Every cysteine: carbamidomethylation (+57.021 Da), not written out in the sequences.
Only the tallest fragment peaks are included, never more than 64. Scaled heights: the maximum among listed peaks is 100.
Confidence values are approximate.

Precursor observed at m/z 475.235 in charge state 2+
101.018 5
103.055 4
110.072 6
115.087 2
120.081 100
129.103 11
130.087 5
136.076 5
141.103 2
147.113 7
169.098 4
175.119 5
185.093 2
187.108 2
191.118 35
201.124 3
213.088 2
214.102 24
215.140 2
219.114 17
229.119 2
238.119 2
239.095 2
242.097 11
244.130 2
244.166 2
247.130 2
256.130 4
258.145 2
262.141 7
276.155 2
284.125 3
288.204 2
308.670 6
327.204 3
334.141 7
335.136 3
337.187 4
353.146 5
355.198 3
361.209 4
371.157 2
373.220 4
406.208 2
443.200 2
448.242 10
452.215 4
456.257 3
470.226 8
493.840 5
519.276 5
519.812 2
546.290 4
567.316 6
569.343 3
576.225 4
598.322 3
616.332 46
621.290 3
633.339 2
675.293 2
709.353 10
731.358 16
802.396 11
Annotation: 147.113 = y_1 | 262.141 = y_2 | 361.209 = y_3 | 448.242 = y_4 | 519.276 = y_5 | 616.332 = y_6 | 308.670 = y_6^2+ | 731.358 = y_7 | 802.396 = y_8 | 219.114 = b_2 | 334.141 = b_3 | 129.103 = y_1-18 | 130.087 = y_1-17 | 244.130 = y_2-18 | 598.322 = y_6-18 | 191.118 = a_2 | 141.103 = internal-PA-28 | 169.098 = internal-PA | 185.093 = internal-DP-28 | 187.108 = internal-SV | 213.088 = internal-DP | 238.119 = internal-PAS-18 | 256.130 = internal-PAS | 258.145 = internal-ASV | 284.125 = internal-ADP | 355.198 = internal-PASV | 371.157 = internal-DPAS | 470.226 = internal-PASVD | 120.081 = imm F
Interpretation: FADPASVDK
P(correct): 0.99
Explained intensity: 69%; From protein: RNA-binding protein Musashi homolog 2 (MSI2, Q96DH6); Position in protein: 69-77; Taxon: Homo sapiens

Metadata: Sample from Homo sapiens. Experimental condition: material: bladder tissue; method: LC-MS/MS, Q Exactive HF. The data were collected using HCD fragmentation.